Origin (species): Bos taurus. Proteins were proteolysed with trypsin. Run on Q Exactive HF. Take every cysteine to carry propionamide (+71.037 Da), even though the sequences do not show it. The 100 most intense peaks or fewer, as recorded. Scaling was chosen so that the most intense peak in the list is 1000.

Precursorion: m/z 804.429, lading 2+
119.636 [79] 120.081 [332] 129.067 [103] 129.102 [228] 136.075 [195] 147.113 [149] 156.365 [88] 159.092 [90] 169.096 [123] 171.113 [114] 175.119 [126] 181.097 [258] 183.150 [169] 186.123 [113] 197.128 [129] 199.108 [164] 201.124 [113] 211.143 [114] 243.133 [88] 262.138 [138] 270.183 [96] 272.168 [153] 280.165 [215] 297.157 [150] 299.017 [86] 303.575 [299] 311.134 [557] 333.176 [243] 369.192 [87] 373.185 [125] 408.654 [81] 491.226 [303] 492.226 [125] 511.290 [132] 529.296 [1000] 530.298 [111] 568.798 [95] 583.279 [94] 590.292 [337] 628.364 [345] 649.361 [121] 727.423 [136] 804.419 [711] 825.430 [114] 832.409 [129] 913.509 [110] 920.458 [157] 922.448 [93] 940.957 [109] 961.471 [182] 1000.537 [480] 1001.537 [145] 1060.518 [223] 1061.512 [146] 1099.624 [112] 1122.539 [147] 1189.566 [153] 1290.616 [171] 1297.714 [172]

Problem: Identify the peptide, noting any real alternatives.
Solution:
* [Gln->pyro-Glu]-QAQPTVSWVVPVADK | very strong

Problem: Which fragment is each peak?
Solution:
| m/z | ion |
|---|---|
| 147.113 | y_1 |
| 262.138 | y_2 |
| 333.176 | y_3 |
| 529.296 | y_5 |
| 628.364 | y_6 |
| 727.423 | y_7 |
| 913.509 | y_8 |
| 1000.537 | y_9 |
| 1099.624 | y_10 |
| 1297.714 | y_12 |
| 649.361 | y_12^2+ |
| 311.134 | b_3 |
| 129.102 | y_1-H2O |
| 511.290 | y_5-H2O |
| 491.226 | b_5-H2O |
| 590.292 | b_6-H2O |
| 804.419 | precursor^2+ |
| 171.113 | internal VA |
| 181.097 | internal PT-H2O |
| 197.128 | internal VP |
| 199.108 | internal PT |
| 201.124 | internal TV |
| 297.157 | internal AQP |
| 373.185 | internal VSW |
| 159.092 | imm W |
| 492.226 | b_5-H2O isotope |
| 530.298 | y_5 isotope |
| 1001.537 | y_9 isotope |

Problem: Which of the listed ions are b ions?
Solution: b3.

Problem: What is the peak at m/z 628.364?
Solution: The ion observed at m/z 628.364 is y_6. It represents the last 6 residues (VPVADK), charge 1+.

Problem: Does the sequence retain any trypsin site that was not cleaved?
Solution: No missed cleavages.

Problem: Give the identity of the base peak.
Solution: At m/z 529.296 the ion is y_5, which denotes the last 5 residues (PVADK), charge 1+.